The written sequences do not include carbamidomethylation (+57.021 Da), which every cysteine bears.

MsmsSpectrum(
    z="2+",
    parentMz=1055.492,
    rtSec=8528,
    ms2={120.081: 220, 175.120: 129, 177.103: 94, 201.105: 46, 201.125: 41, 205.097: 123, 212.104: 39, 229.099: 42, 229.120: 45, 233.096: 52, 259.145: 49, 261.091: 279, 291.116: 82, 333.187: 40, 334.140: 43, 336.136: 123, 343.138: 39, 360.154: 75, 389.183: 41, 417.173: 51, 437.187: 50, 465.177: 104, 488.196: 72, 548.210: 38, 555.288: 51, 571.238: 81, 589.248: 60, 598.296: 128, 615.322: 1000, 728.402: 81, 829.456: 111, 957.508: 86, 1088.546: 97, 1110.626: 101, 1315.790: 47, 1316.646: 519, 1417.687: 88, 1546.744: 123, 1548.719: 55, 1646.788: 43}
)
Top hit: GFMEVETPMMQTIPGGASAR
ID confidence: firm
PTMs: none | Bonds covered: 13 of 19 | Protein's organism: Proteus mirabilis | Order taken from the database: G1-F2, P8-M9, P14-A17, S18-A19
Identified fragments: 615.32 (y7), 1316.65 (y13), 261.09 (internal-ME), 120.08 (imm(F)), 175.12 (y1), 598.30 (y7-NH3), 205.10 (b2), 336.14 (b3), 1546.74 (y15), 829.46 (y9), 465.18 (b4), 1088.55 (y11), 177.10 (a2), 1417.69 (y14), 957.51 (y10), 728.40 (y8), 488.20 (internal-PMMQ), 589.25 (internal-PMMQT), 233.10 (internal-ME-CO), 437.19 (a4), 201.11 (internal-PM-CO), 229.10 (internal-PM), 333.19 (y3), 212.10 (internal-PGG)

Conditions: The study covers Candida albicans and Proteus mirabilis HI4320. Recorded for this sample: strain: HI4320; medium: KBM cell culture medium; treatment: none (unconditioned medium); time: 5 h. The digestion used trypsin. Analysis was carried out on Q Exactive HF.